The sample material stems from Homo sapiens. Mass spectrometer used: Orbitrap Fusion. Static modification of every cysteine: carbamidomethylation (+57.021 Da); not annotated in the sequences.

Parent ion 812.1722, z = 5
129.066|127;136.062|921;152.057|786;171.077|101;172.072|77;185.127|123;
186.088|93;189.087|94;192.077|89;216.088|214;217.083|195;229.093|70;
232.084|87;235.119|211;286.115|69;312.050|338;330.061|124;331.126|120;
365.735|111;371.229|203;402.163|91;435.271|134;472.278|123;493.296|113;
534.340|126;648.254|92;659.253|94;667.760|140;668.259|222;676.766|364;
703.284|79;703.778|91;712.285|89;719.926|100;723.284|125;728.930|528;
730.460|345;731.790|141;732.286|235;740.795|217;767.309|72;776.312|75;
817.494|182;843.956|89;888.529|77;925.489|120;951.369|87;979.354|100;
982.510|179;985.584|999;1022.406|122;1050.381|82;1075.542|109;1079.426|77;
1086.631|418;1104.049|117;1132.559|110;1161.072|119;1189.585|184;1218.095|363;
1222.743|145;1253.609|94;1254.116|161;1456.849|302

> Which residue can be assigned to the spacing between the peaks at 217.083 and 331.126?
Gap 114.043: asparagine (N), residue mass 114.043.

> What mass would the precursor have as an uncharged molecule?
4055.825 Da; that is (m/z − 1.00728) times 5.

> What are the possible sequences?
TDNAGDQHGGGGGGGGGAGAAGGGGGGENYDDPHK(+8.01)TPASPVVHIR(+10.01), confident, 99%

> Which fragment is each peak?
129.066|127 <internal AG>;136.062|921 <?>;152.057|786 <?>;171.077|101 <?>;172.072|77 <internal GGG>;185.127|123 <y1>;
186.088|93 <internal NA>;189.087|94 <a2>;192.077|89 <?>;216.088|214 <?>;217.083|195 <b2>;229.093|70 <internal GGGG>;
232.084|87 <?>;235.119|211 <internal PH>;286.115|69 <?>;312.050|338 <?>;330.061|124 <?>;331.126|120 <b3>;
365.735|111 <y6^2>;371.229|203 <internal PHK(+8.01)>;402.163|91 <b4>;435.271|134 <y3>;472.278|123 <internal PHK(+8.01)T>;493.296|113 <y9^2>;
534.340|126 <y4>;648.254|92 <b16^2>;659.253|94 <?>;667.760|140 <b17-H2O^2>;668.259|222 <b17-H2O^2 isotope>;676.766|364 <b17^2>;
703.284|79 <b18-H2O^2>;703.778|91 <b18-H2O^2 isotope>;712.285|89 <b18^2>;719.926|100 <y13-H2O^2>;723.284|125 <?>;728.930|528 <y13^2>;
730.460|345 <y6>;731.790|141 <b19-H2O^2>;732.286|235 <b19-NH3^2>;740.795|217 <b19^2>;767.309|72 <b20-H2O^2>;776.312|75 <b20^2>;
817.494|182 <y7>;843.956|89 <y15^2>;888.529|77 <y8>;925.489|120 <y16^2>;951.369|87 <?>;979.354|100 <?>;
982.510|179 <y17^2>;985.584|999 <y9>;1022.406|122 <?>;1050.381|82 <b12-NH3>;1075.542|109 <y19^2>;1079.426|77 <?>;
1086.631|418 <y10>;1104.049|117 <y20^2>;1132.559|110 <y21^2>;1161.072|119 <y22^2>;1189.585|184 <y23^2>;1218.095|363 <y24^2>;
1222.743|145 <y11>;1253.609|94 <y25^2>;1254.116|161 <y25^2 isotope>;1456.849|302 <y13>